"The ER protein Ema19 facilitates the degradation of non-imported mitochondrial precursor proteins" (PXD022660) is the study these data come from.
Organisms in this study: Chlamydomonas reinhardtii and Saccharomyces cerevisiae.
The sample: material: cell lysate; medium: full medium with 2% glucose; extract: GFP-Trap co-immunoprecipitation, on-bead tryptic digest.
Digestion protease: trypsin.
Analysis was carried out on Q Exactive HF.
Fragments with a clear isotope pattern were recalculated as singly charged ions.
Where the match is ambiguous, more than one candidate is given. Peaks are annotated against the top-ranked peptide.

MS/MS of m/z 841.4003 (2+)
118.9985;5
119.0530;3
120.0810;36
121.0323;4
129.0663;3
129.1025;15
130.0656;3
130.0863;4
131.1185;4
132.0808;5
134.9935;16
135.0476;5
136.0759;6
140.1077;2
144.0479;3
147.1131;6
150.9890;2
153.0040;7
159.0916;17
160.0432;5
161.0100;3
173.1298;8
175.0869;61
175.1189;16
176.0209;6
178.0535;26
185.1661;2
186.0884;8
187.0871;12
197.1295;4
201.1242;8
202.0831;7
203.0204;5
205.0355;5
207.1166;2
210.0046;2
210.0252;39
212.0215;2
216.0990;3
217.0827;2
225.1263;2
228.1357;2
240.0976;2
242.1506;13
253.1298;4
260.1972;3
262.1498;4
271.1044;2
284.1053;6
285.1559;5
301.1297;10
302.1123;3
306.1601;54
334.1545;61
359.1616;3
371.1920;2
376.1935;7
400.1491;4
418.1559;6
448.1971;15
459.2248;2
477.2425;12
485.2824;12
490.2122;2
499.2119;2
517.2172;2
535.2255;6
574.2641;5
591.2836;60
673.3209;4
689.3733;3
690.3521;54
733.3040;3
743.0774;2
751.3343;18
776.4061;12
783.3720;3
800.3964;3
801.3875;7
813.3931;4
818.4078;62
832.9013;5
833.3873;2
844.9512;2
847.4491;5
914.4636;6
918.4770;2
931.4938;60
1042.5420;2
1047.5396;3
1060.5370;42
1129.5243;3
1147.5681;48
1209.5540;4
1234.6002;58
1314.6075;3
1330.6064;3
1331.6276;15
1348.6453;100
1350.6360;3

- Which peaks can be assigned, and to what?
  175.1189 = y1, 262.1498 = y2, 376.1935 = y3, 477.2425 = y4, 591.2836 = y5, 690.3521 = y6, 818.4078 = y7, 931.4938 = y8, 1060.5370 = y9, 1147.5681 = y10, 1234.6002 = y11, 1348.6453 = y12, 334.1545 = b2, 448.1971 = b3, 535.2255 = b4, 673.3209 = y6-NH3, 800.3964 = y7-H2O, 801.3875 = y7-NH3, 914.4636 = y8-NH3, 1331.6276 = y12-NH3, 517.2172 = b4-H2O, 306.1601 = a2, 202.0831 = internal NS, 216.0990 = internal NT, 217.0827 = internal SE, 228.1357 = internal QV, 242.1506 = internal LQ, 301.1297 = internal WN, 371.1920 = internal ELQ, 418.1559 = internal NSSE, 120.0810 = immonium F, 159.0916 = immonium W

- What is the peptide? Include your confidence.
  FWNSSELQVNTNSR - 99%

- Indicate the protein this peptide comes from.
  Efficient mitochondria targeting-associated protein 19 (EMA19, Q12155, Saccharomyces cerevisiae), residues 85 to 98.

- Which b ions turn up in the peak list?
  b2, b3 and b4.

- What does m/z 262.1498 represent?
  You are looking at y2 at m/z 262.1498, which corresponds to the last 2 residues (SR), charge 1+.